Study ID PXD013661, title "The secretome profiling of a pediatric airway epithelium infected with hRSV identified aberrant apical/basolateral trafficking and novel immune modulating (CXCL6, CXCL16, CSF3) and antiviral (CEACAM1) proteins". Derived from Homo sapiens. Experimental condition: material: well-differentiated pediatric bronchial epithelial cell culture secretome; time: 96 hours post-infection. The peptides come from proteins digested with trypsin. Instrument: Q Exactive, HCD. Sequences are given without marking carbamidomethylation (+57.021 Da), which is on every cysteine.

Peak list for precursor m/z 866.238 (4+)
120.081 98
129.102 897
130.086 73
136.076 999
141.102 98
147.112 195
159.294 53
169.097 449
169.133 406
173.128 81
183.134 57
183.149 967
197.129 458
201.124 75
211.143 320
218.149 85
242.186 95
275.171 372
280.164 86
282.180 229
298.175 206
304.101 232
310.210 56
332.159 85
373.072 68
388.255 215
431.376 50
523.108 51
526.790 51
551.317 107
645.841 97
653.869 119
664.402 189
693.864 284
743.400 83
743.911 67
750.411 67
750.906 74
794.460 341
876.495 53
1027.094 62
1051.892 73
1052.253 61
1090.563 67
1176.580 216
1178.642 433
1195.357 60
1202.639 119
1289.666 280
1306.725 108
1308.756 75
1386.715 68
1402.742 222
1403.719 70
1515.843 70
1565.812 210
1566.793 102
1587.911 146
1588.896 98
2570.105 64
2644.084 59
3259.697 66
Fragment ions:
136.076,imm. Y
183.149,int(PI-CO)
129.102,y1-H2O
197.129,b2
169.097,int(PA)
1178.642,y11
169.133,a2
275.171,y3
794.460,y15 2+
211.143,int(PI)
282.180,int(PAI)
388.255,y4
298.175,int(PIS)
147.112,y1
664.402,y6
1587.911,y15
653.869,y12 2+
1306.725,y12
551.317,y5
120.081,imm. F
141.102,int(PA-CO)
242.186,int(IK)
280.164,int(PIS-H2O)
332.159,int(YPA)
218.149,y2
743.400,b13 2+
201.124,y2-NH3
130.086,y1-NH3
310.210,b3
Peptide matches:
* VPISLSIDRLEFDLLYPAIKGDTIQLYLGAK (fairly high)
Molecular formula: C162H261N37O46; Theoretical neutral mass: 3460.9221 Da; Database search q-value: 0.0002; Protein: BPI fold-containing family B member 1 (BPIFB1, Q8TDL5); Location: 221-251; Order taken from the database: V1-P2, S4-D13, L14-Y16, P17-I19, G21-Q25